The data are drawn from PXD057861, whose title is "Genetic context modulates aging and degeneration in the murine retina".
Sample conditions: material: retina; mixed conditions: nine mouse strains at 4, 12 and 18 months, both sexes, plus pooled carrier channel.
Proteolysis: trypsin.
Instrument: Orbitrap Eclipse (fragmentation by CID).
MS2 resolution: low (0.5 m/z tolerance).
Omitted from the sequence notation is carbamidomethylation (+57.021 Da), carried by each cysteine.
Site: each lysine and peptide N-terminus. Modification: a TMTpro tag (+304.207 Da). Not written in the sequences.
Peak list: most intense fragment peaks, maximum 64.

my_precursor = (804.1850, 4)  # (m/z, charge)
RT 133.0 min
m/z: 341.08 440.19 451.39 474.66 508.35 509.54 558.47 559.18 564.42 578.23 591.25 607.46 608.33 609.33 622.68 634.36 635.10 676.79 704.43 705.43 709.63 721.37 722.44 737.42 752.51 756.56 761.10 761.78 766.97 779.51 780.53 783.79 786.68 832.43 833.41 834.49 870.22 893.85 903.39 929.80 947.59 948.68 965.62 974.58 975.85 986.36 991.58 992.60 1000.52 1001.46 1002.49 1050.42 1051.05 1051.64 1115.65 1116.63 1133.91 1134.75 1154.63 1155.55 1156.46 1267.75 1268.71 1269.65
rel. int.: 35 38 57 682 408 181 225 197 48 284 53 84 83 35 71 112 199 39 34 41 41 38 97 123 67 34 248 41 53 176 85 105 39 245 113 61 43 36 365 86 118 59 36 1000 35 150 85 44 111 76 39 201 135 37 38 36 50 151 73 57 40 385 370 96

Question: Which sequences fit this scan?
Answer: LLTFPDYLPCSVM(ox)LQPAPQDVGK
Confidence: probable
Next best: LLTFPDYLP(ox)CSVMLQPAPQDVGK (outside chance)

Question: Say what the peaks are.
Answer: 451.39: y1 | 474.66: y6 2+ | 508.35: y2 | 509.54: y2 13C | 558.47: y8 2+ | 607.46: y3 | 634.36: b8 2+ | 704.43: y4-H2O | 705.43: y4-NH3 | 722.44: y4 | 752.51: y11 2+ | 779.51: b4 | 780.53: b4 13C | 832.43: y5-H2O | 833.41: y5-H2O 13C | 929.80: b13 2+ | 947.59: y6 | 948.68: y6 13C | 986.36: b14 2+ | 991.58: b6 | 992.60: b6 13C | 1000.52: y7-H2O | 1001.46: y7-H2O 13C | 1050.42: b15 2+ | 1115.65: y8 | 1154.63: b7 | 1155.55: b7 13C | 1267.75: b8 | 1268.71: b8 13C

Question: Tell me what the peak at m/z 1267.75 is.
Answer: You are looking at b8 at m/z 1267.75, which corresponds to the first 8 residues (LLTFPDYL), charge 1+.

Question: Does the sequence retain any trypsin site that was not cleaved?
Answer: Count: 0.

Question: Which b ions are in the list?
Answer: b4, b6, b7, b8, b13, b14 and b15.